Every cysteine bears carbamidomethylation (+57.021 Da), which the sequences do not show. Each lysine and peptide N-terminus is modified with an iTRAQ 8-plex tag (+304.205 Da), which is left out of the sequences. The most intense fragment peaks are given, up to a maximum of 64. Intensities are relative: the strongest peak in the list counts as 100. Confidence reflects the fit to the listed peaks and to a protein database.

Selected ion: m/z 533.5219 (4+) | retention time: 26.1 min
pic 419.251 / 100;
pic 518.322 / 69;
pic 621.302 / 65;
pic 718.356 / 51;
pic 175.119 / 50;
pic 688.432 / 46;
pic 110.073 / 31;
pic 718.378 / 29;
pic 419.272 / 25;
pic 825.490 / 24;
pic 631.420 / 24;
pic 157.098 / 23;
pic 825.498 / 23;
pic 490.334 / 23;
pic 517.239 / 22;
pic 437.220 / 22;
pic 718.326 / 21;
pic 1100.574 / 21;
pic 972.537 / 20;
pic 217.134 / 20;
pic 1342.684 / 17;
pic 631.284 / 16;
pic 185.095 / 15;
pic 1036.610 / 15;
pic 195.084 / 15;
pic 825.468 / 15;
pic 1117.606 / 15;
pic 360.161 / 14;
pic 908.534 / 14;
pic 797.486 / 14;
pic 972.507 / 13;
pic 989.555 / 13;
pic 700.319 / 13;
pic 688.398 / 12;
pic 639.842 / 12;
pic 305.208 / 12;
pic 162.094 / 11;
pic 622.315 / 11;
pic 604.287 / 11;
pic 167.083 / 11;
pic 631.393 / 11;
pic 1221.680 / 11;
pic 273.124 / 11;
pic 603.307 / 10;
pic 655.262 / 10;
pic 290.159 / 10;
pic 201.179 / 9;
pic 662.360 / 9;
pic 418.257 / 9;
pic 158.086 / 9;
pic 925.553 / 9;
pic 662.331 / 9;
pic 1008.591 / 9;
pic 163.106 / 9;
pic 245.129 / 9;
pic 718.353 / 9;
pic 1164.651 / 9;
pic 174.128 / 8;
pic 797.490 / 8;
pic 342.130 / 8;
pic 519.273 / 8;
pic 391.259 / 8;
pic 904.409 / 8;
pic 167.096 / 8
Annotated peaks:
* 419.251 = b1
* 518.322 = b2
* 621.302 = y5
* 175.119 = y1
* 688.432 = b4
* 110.073 = imm H
* 825.490 = b5
* 631.420 = b3
* 490.334 = a2
* 517.239 = y4-NH3
* 437.220 = y3
* 1100.574 = b7
* 972.537 = b6
* 217.134 = internal PF-CO
* 1342.684 = b10
* 908.534 = b6-CH4SO
* 273.124 = y2-NH3
* 245.129 = internal PF
* 718.353 = y6
* 1164.651 = b8-CH4SO
* 797.490 = a5
* 391.259 = a1
Likeliest peptide: NVLGHM[Oxidation]QQGGAPSPFDR
Match probability: 0.99
Formula: C84[13C]7H143N28[15N]O28S
Mass error: +0.1 ppm
Intensity explained: 52%
Backbone bonds with an ion: 12 of 16
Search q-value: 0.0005
Protein's organism: Felis catus
Observed mass: 2130.058 Da
Residues whose order the peaks leave open: Q8-G10, S13-P14, F15-D16

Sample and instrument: The analysed material came from Felis catus. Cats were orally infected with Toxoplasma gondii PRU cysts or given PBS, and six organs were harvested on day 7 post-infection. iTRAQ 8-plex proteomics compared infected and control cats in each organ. Sample details: time: 7 days post-infection. enzyme=trypsin. Data acquired on TripleTOF 5600.